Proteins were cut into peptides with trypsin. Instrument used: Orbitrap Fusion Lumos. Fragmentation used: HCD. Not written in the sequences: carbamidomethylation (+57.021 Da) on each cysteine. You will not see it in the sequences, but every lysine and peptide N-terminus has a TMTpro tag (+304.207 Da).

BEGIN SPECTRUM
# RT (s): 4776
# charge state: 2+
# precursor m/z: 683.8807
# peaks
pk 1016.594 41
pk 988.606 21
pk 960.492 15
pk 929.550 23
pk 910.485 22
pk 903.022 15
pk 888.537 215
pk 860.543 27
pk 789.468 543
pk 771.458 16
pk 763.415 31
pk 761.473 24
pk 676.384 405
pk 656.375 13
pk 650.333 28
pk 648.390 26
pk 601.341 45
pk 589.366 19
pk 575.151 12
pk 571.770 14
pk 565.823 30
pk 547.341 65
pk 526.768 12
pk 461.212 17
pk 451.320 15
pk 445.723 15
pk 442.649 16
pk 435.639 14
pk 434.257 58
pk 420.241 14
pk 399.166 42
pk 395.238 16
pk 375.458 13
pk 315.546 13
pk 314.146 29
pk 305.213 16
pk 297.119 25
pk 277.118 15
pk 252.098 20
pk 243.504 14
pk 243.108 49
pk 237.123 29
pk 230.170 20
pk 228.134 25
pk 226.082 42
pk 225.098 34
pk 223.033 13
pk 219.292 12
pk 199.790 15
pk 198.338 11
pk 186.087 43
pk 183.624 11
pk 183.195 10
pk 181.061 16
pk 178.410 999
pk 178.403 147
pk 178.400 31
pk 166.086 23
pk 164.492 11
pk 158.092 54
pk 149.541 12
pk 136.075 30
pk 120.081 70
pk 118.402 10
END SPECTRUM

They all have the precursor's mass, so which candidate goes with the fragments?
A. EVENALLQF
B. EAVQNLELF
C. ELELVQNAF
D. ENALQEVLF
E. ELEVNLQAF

Best fit: C

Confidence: 0.99
Peaks accounted for: 166.086 y1+; 237.123 y2+; 434.257 b1+; 547.341 b2+; 676.384 b3+; 789.468 b4+; 888.537 b5+; 1016.594 b6+; 461.212 y4-H2O+; 771.458 b4-H2O+; 648.390 a3+; 761.473 a4+; 860.543 a5+; 988.606 a6+; 314.146 int QNA; 120.081 Imm-F; 305.213 whole tag